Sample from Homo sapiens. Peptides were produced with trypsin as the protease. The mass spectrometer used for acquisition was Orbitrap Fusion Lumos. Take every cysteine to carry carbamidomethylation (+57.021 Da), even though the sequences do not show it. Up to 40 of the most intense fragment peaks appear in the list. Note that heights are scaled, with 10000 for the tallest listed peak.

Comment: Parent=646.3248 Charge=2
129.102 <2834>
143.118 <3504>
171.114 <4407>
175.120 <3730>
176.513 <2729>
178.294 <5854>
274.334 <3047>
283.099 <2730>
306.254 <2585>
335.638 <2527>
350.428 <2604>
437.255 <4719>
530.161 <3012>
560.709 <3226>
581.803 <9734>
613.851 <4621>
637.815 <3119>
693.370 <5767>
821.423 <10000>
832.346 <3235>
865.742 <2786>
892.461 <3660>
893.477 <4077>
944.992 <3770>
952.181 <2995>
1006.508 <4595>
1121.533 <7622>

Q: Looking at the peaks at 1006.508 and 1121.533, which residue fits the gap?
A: The spacing comes out at 115.025. That corresponds to aspartate (D), residue mass 115.027.

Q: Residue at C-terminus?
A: R, arginine.

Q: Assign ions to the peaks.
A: 175.120 [y1+]; 437.255 [y3+]; 693.370 [y5+]; 821.423 [y6+]; 892.461 [y7+]; 1006.508 [y8+]; 1121.533 [y9+]; 171.114 [b2+]; 143.118 [a2+]; 637.815 [p-NH3++]

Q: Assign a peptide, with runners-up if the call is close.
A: VADNAQQQYVR
Certainty: 99%

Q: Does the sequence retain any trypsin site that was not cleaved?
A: Zero missed sites.

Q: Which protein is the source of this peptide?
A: ATP-dependent RNA helicase DDX54 (DDX54, Q8TDD1), residues 511 to 521.

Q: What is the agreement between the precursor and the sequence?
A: Expected m/z 646.3231; deviation +2.6 ppm.